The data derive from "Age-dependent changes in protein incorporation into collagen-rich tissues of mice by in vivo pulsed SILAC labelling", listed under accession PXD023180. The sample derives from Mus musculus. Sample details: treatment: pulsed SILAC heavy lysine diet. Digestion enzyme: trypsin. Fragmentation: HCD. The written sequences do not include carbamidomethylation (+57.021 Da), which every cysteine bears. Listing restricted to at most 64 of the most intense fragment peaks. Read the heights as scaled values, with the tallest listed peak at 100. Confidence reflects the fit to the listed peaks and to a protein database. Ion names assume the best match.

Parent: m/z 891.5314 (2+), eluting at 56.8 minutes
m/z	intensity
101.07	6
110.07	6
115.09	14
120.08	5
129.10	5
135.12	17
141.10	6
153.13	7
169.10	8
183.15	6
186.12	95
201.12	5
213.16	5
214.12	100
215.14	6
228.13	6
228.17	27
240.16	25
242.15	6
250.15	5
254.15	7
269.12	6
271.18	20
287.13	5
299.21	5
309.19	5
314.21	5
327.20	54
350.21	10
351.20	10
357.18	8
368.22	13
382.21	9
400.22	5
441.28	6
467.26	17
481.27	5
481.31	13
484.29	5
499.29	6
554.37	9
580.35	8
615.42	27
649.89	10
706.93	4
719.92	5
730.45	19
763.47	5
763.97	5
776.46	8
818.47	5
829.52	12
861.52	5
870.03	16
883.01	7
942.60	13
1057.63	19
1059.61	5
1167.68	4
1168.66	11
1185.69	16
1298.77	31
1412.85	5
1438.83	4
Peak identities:
immonium Q 101.07
y1-18 129.10
a2 186.12
int(VL) 213.16
b2 214.12
int(QV) 228.13
y2-18 228.17
int(LQ) 242.15
int(LR[Deamidated]) 271.18
a3 299.21
b3-18 309.19
b3 327.20
int(LQD) 357.18
b4-17 467.26
b4 484.29
b5-17 580.35
y5 615.42
y11^2+ 649.89
y12-17^2+ 719.92
y6 730.45
y13-17^2+ 776.46
b14^2+ 818.47
y7 829.52
p-17^2+ 883.01
y8 942.60
y9 1057.63
y10-18 1167.68
y10-17 1168.66
y10 1185.69
y11 1298.77
y12-17 1438.83
Proposed sequence: NVLR[Deamidated]LQDLVDKLQVK
Estimated probability: 0.90
Formula: C79H140N22O24 | Calculated mass: 1781.0411 Da | Intensity explained: 68% | Cleavages seen: 10 of 14 | Organism: Mus musculus | Measured neutral mass: 1781.048 Da | Order not shown by the fragments: N1-V2, K11-V14